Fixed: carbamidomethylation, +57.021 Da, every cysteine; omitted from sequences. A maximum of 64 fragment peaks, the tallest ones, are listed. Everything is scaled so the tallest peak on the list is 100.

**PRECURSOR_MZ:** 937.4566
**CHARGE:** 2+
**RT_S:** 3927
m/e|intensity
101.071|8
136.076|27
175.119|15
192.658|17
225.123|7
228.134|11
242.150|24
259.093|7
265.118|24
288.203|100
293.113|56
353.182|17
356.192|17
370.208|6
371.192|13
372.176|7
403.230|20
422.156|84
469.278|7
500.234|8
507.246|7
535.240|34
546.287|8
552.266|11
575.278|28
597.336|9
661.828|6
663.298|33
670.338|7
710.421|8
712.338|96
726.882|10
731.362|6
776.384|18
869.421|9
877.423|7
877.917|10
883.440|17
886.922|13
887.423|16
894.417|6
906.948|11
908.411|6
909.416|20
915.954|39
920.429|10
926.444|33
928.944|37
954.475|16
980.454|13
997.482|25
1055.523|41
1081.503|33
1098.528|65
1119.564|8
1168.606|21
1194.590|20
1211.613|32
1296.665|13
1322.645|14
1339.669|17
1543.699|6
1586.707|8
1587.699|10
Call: YEELQITAGR[Deamidated]HGDDLR, confident, 99%
PTMs: citrullination on R10
Elemental formula: C79H124N24O29
Calculated mass: 1872.8966 Da
Mass error: +1.1 ppm
Explained intensity: 74%
Backbone bonds with an ion: 13 of 15
Protein: Keratin, type II cytoskeletal 6B (KRT6B, P04259)
Taxon: Homo sapiens
Observed mass: 1872.899 Da
Residues whose order the peaks leave open: Y1-E2, G12-D13
Peaks accounted for:
imm(Q) 101.071
imm(Y) 136.076
y1 175.119
internal LQ 242.150
internal EE 259.093
a2 265.118
y2 288.203
b2 293.113
internal ELQ-H2O 353.182
internal ELQ 371.192
internal EEL 372.176
y3 403.230
b3 422.156
internal EELQ 500.234
a4 507.246
b4 535.240
y5 575.278
y12-NH3++ 661.828
b5 663.298
y12++ 670.338
y6 712.338
y13++ 726.882
b6 776.384
y7 869.421
b7 877.423
y8-NH3 909.416
y8 926.444
prec-NH3++ 928.944
y9-NH3 980.454
y9 997.482
y10-NH3 1081.503
y10 1098.528
y11-NH3 1194.590
y11 1211.613
y12-NH3 1322.645
y12 1339.669
b14 1586.707
b14 iso1 1587.699

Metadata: The sample material stems from Homo sapiens. Sample details: material: saliva; clinical group: healthy; fraction: 1. The protein sample was treated with trypsin for digestion. The data were collected using HCD fragmentation.